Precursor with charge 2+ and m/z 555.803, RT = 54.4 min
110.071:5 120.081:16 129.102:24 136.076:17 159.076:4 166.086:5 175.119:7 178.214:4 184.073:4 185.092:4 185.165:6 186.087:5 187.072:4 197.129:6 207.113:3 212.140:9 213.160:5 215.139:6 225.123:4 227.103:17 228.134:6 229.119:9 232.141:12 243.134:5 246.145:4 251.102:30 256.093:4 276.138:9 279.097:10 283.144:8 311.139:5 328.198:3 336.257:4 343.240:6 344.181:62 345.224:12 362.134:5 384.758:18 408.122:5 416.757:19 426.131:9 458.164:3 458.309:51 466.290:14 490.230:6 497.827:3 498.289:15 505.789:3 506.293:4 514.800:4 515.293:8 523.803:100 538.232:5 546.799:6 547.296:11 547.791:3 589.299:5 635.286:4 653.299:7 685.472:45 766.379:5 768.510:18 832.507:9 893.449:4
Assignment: DYM[Oxidation]KVILGR
Probability correct: 99%
Chemical formula: C49H83N13O14S
Intensity explained: 60%
Bond coverage: 7 of 8
Neutral mass: 1109.591 Da
Ions assigned:
imm Y: 136.076
y1: 175.119
y2: 232.141
a2: 251.102
b2: 279.097
y3-NH3: 328.198
y6++: 343.240
y3: 345.224
b3-CH4SO: 362.134
y7-CH4SO++: 384.758
b3-H2O: 408.122
y7++: 416.757
b3: 426.131
y4: 458.309
y8-CH4SO++: 466.290
b4-CH4SO: 490.230
y8++: 498.289
precursor-CH4SO++: 523.803
precursor-H2O++: 546.799
b5-CH4SO: 589.299
b5-H2O: 635.286
b5: 653.299
y6: 685.472
b6: 766.379
y7-CH4SO: 768.510
y7: 832.507

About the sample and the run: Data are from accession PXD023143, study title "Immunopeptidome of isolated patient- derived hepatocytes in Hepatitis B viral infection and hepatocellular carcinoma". The sample originates from Homo sapiens. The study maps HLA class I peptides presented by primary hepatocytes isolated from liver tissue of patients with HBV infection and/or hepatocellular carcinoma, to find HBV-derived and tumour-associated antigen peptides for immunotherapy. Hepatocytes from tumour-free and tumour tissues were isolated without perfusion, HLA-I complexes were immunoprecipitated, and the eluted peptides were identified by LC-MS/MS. Conditions of this sample: extract: HLA-I bound peptides (immunoprecipitation). Protease: none. Instrument and fragmentation method: Orbitrap Fusion Lumos, HCD.